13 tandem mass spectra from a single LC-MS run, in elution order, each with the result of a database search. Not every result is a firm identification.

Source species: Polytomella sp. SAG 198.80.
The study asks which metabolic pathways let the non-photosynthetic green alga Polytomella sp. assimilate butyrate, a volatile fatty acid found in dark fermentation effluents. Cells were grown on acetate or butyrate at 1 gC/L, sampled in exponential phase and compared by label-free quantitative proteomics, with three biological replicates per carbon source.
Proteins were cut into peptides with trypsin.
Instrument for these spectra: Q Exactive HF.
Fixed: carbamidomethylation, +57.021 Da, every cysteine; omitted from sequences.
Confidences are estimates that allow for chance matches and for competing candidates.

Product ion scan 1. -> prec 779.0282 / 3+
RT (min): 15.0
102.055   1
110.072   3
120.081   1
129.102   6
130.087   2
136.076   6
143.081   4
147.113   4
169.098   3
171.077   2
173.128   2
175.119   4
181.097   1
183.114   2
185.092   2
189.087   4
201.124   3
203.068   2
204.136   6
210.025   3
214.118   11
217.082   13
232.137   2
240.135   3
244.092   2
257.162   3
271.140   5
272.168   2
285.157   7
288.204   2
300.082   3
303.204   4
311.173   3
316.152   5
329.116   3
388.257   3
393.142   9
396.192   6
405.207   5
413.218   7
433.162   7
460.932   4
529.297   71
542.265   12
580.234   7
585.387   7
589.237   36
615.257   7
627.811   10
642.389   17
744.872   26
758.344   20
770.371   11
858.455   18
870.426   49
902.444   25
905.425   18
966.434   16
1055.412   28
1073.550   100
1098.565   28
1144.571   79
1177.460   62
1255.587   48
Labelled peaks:
ion	m/z
y1 +K	147.113
y2 +G	204.136
y4 +SN	405.207
y5 +H	542.265
y7 +TD	758.344
y10 +NIL	1098.565
y13++ +M[Oxidation]DK	744.872
y16++ +TVD	902.444
b2 +TD	217.082
b4 +SE	433.162
y1-H2O	129.102
y1-NH3	130.087
b6-H2O	615.257
a2	189.087
imm(E)	102.055
imm(H)	110.072
Candidates, best first: {"TDSEVTVDM[Oxidation]DKNILTDHSNGK": "firm, 99%"}
Elemental formula: C94H155N27O40S
Matched intensity: 19%

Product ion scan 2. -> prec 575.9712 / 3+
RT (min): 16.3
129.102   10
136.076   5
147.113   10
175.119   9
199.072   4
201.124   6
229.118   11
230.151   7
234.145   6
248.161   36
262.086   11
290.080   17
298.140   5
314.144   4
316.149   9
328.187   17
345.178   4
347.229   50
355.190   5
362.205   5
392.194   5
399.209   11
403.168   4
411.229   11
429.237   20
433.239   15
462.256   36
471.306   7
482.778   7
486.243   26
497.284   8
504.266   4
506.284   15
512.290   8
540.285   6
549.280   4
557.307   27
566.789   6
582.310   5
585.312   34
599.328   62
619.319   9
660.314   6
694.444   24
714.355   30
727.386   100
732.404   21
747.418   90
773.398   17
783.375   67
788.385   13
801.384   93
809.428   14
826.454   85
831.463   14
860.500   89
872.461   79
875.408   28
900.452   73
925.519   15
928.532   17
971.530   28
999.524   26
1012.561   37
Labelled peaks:
ion	m/z
y1 +R	175.119
y3 +HS	399.209
y4 +L	512.290
y5 +S	599.328
y6 +Q	727.386
y7 +V	826.454
y8 +V	925.519
y9 +S	1012.561
b4	486.243
b5 +V	585.312
b6 +E	714.355
b7 +S	801.384
b8 +V	900.452
b9 +V	999.524
y6-H2O++	355.190
y7-NH3	809.428
b7-H2O	783.375
b7-H2O++	392.194
a8	872.461
a9	971.530
int. SL	201.124
int. VE	229.118
int. VES-H2O	298.140
int. VES	316.149
Candidates, best first: {"RQSNVESVVQSLHSR": "firm, 99%"}
Elemental formula: C70H120N26O25
Matched intensity: 55%

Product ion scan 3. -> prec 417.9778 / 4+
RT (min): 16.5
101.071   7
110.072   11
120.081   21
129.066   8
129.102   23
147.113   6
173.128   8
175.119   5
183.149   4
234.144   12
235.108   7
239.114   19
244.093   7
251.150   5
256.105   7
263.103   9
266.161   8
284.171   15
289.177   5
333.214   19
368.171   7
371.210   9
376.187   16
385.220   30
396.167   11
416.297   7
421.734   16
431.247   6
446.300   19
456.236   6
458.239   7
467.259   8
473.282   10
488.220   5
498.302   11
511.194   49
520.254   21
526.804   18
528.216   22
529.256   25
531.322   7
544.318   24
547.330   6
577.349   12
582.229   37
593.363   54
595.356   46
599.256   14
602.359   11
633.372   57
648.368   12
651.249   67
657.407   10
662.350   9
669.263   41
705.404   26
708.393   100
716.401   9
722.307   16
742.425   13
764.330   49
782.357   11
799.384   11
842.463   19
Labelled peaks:
ion	m/z
y1 +K	147.113
y2 +H	284.171
y3 +T	385.220
y4 +I	498.302
y5 +P	595.356
y6 +F	742.425
b4	528.216
b5 +A	599.256
b7 +SI	799.384
y1-H2O	129.102
y2-H2O	266.161
y5-H2O	577.349
y5-H2O++	289.177
b3-NH3	396.167
b4-NH3	511.194
b4-NH3++	256.105
b5-NH3	582.229
b6-NH3	669.263
b7-NH3	782.357
b9-NH3++	529.256
a1	101.071
imm(H)	110.072
imm(F)	120.081
Candidates, best first: {"QFHDASIKFPITHK": "firm, 99%"}
Elemental formula: C78H117N21O20
Matched intensity: 37%

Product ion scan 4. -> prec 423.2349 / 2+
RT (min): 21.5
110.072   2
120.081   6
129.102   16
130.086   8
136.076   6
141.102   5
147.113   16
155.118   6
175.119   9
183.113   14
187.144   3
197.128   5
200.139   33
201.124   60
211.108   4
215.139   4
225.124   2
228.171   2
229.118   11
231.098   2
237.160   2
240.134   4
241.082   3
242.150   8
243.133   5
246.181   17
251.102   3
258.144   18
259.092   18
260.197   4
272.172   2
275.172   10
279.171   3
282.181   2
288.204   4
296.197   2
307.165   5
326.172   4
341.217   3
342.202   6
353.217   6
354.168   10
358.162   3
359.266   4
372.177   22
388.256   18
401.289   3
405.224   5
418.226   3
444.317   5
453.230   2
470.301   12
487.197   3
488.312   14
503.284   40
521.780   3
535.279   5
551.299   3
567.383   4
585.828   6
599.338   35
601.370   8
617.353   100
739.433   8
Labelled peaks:
ion	m/z
y1 +K	147.113
y2 +L	260.197
y3 +V	359.266
y4 +E	488.312
b2 +EE	259.092
b3 +V	358.162
b4 +E	487.197
y1-H2O	129.102
y1-NH3	130.086
y4-H2O	470.301
b2-H2O	241.082
a2	231.098
Candidates, best first: {"EEVEVLK": "tentative, 60%", "VEEEVIK": "speculative, 10%"}
More than one sequence is compatible with the scan.

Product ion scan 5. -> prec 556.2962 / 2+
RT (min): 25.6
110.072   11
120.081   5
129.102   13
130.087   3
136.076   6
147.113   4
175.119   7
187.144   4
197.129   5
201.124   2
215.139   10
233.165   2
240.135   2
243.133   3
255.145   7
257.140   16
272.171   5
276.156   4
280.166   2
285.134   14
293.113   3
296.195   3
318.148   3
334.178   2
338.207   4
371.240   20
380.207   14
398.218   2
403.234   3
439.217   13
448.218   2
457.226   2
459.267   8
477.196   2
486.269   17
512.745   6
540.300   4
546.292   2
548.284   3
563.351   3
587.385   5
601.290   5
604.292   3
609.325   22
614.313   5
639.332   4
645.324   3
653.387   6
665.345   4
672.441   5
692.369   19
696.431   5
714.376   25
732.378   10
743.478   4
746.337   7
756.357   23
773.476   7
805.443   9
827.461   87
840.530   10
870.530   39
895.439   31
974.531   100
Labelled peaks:
ion	m/z
y1 +R	175.119
y2 +P	272.171
y3 +V	371.240
y4 +D	486.269
y5 +D	601.290
y6 +I	714.376
y7 +L	827.461
y8 +F	974.531
b2 +HF	285.134
b3 +L	398.218
y2-NH3	255.145
b3-H2O	380.207
a2	257.140
int. VP	197.129
int. LIDD	457.226
imm(H)	110.072
imm(F)	120.081
Candidates, best first: {"HFLIDDVPR": "firm, 99%"}
Elemental formula: C51H78N14O14
Matched intensity: 50%

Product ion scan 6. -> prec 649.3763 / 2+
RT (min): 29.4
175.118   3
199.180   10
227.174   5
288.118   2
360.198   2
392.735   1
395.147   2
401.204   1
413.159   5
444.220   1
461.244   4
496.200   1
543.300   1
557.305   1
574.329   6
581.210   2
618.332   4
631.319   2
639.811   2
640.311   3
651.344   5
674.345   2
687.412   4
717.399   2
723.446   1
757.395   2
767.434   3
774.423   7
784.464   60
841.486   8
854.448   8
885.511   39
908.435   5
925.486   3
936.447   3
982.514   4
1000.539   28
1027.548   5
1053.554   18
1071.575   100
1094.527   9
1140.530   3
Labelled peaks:
ion	m/z
y1 +R	175.118
y3 +GQ	360.198
y4 +T	461.244
y5 +L	574.329
y6 +L	687.412
y7 +P	784.464
y7++	392.735
y8 +T	885.511
y9 +D	1000.539
y10 +A	1071.575
b2 +LI	227.174
y4-NH3	444.220
y5-NH3	557.305
y7-NH3	767.434
a2	199.180
int. ADT	288.118
int. IADT	401.204
Candidates, best first: {"LIADTPLLTGQR": "firm, 99%"}
Elemental formula: C57H100N16O18
Matched intensity: 72%

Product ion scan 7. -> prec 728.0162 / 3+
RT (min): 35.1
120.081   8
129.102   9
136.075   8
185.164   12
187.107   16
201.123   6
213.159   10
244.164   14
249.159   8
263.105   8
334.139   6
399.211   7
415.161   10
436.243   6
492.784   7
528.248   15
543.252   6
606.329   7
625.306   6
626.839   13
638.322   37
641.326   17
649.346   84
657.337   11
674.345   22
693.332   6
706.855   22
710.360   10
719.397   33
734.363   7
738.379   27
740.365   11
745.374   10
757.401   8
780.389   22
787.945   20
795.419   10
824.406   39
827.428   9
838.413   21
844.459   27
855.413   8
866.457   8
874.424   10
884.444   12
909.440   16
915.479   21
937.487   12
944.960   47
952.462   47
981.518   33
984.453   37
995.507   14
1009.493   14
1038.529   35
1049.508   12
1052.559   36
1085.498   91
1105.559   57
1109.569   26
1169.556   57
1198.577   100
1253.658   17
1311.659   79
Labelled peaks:
ion	m/z
y3 +HSR	399.211
y6 +NQV	740.365
y7 +D	855.413
y9 +TE	1085.498
y9++	543.252
y10 +I	1198.577
y11 +I	1311.659
b9	984.453
a2	187.107
int. PGEM	415.161
int. PGEMI	528.248
Candidates, best first: {"DVEPGEMIIITEDNQVHSR": "good, 90%"}
Elemental formula: C91H148N26O34S
Matched intensity: 27%

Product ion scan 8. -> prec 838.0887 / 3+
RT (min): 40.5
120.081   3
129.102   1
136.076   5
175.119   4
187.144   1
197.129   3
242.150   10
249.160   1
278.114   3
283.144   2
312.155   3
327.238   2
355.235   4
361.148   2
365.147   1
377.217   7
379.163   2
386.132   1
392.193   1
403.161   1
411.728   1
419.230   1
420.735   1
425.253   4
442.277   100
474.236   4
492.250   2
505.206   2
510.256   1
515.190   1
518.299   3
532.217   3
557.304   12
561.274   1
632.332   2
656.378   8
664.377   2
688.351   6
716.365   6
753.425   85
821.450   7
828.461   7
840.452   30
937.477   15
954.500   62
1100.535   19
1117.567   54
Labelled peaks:
ion	m/z
y1 +R	175.119
y4 +PAV	442.277
y5 +D	557.304
y6 +V	656.378
y7 +P	753.425
y7++	377.217
y8 +S	840.452
y8++	420.735
y9 +N	954.500
y10 +Y	1117.567
b3 +AAV	242.150
b4 +L	355.235
b5 +Y	518.299
b6 +N	632.332
y4-NH3	425.253
y8-H2O++	411.728
y9-NH3	937.477
y10-NH3	1100.535
b7-NH3	716.365
b8-H2O	828.461
a4	327.238
int. PV	197.129
int. YN	278.114
int. PVD	312.155
int. YNT-H2O	361.148
int. YNS	365.147
int. YNT	379.163
imm(F)	120.081
imm(Y)	136.076
Candidates, best first: {"AAVLYNTISGSNGFYNSPVDPAVR": "firm, 99%"}
Elemental formula: C112H170N30O36
Matched intensity: 92%

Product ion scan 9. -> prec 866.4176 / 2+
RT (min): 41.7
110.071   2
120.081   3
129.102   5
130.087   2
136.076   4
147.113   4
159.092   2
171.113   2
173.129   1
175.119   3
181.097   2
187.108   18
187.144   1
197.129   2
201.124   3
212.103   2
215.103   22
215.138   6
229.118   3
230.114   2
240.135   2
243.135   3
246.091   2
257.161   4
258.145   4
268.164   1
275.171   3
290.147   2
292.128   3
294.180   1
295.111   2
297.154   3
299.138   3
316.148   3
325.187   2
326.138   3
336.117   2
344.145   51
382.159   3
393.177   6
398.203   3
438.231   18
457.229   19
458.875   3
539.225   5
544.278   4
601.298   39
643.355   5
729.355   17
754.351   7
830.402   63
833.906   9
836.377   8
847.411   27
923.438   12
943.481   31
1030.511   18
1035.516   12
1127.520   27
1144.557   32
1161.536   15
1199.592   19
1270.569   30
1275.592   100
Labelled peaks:
ion	m/z
y1 +K	147.113
y2 +Q	275.171
y3 +Y	438.231
y4 +Y	601.298
y5 +Q	729.355
y6 +T	830.402
y7 +I	943.481
y8 +S	1030.511
y9 +N	1144.557
y10 +M	1275.592
b2 +DV	215.103
b3 +E	344.145
b4 +I	457.229
y1-H2O	129.102
y1-NH3	130.087
y2-H2O	257.161
y2-NH3	258.145
b3-H2O	326.138
a2	187.108
a3	316.148
int. SI-CO	173.129
int. IT-CO	187.144
int. IT-H2O	197.129
int. SI	201.124
int. TQ-H2O	212.103
int. IT	215.138
int. VE	229.118
int. TQ	230.114
int. EI	243.135
int. MN	246.091
int. QY	292.128
int. TQY	393.177
imm(Y)	136.076
Candidates, best first: {"DVEIMNSITQYYQK": "firm, 99%"}
Elemental formula: C76H118N18O26S
Matched intensity: 69%

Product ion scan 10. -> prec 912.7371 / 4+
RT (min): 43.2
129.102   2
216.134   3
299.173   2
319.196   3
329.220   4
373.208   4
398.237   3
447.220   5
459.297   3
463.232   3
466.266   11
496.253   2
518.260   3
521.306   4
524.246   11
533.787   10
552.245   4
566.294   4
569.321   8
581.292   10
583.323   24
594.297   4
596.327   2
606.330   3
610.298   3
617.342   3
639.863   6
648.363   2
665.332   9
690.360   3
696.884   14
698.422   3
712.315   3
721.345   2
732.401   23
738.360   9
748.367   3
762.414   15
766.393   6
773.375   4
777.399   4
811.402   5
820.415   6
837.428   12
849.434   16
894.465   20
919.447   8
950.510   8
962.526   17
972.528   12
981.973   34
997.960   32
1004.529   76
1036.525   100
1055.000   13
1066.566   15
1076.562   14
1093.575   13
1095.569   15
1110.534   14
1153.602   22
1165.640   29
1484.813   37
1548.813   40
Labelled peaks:
ion	m/z
y4	459.297
y5 +M[Oxidation]	606.330
y7 +GV	762.414
y9 +SI	962.526
y14	1548.813
y19++	1036.525
b2 +SK	216.134
b3 +I	329.220
b9	1066.566
b9++	533.787
b10 +V	1165.640
b10++	583.323
b11++ +I	639.863
b12++ +N	696.884
b13++ +A	732.401
y1-H2O	129.102
y7-CH4SO	698.422
y14-CH4SO	1484.813
y14-NH3++	766.393
y19-CH4SO++	1004.529
int. INA	299.173
int. VINA	398.237
int. PEHV	463.232
int. PTSTH	524.246
int. PEHVF	610.298
int. PEHVFQ	738.360
Candidates, best first: {"SKIPEHVFQVINALPTSTHPM[Oxidation]TQLSIGVM[Oxidation]ALQK": "good, 90%"}
Elemental formula: C162H267N43O48S2
Matched intensity: 57%

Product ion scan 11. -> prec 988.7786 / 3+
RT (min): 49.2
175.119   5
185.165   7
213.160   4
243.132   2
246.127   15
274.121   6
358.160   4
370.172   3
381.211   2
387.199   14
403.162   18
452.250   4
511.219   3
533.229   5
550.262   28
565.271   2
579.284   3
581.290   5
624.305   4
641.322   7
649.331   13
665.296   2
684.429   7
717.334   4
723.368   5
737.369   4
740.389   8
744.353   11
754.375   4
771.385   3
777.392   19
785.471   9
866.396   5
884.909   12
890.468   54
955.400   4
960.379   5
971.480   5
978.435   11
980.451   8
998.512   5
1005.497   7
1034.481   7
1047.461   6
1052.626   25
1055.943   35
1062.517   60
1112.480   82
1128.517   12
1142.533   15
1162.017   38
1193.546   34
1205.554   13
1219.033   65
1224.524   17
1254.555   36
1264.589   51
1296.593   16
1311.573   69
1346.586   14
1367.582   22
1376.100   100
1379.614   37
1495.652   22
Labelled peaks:
ion	m/z
y3 +FSK	381.211
y4 +A	452.250
y5 +E	581.290
y6 +Y	744.353
y14++	884.909
y17++ +IAD	1034.481
b2 +CL	274.121
b3 +E	403.162
a2	246.127
Candidates, best first: {"CLEMFSEIADNKDDYNKFYEAFSK": "good, 90%"}
Elemental formula: C132H190N30O44S2
Matched intensity: 7%

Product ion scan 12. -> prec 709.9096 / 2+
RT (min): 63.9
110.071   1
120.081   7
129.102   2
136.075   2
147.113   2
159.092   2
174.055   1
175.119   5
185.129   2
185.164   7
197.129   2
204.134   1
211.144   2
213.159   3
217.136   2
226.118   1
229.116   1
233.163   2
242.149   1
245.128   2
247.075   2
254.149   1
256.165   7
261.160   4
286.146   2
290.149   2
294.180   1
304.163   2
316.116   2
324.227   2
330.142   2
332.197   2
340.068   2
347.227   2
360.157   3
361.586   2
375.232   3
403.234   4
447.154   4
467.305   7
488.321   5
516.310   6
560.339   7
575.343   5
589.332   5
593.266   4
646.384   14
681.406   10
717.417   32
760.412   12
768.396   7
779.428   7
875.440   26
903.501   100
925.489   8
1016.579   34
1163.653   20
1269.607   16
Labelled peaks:
ion	m/z
y1 +R	175.119
y2 +D	290.149
y3 +L	403.234
y4 +L	516.310
b8	903.501
b9 +L	1016.579
int. AVA	242.149
imm(Y)	136.075
Candidates, best first: {"KYQKNAVALLDR": "good, 90%"}
Elemental formula: C63H107N19O18
Matched intensity: 36%

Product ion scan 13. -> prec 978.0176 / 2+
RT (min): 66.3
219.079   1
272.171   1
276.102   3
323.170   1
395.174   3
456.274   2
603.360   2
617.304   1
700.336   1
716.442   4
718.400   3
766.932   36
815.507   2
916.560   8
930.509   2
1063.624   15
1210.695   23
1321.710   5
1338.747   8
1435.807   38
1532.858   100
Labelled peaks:
ion	m/z
y2 +PR	272.171
y5 +FAI	603.360
y6 +L	716.442
y7 +V	815.507
y8 +T	916.560
y9 +F	1063.624
y10 +F	1210.695
y11 +Q	1338.747
y12 +P	1435.807
y12++	718.400
y13 +P	1532.858
y13++	766.932
b2 +AM[Oxidation]	219.079
b3 +G	276.102
int. PPQ	323.170
int. PPQFF	617.304
Candidates, best first: {"AM[Oxidation]GFPPQFFTVLFAIPR": "firm, 99%"}
Elemental formula: C96H139N21O21S
Matched intensity: 95%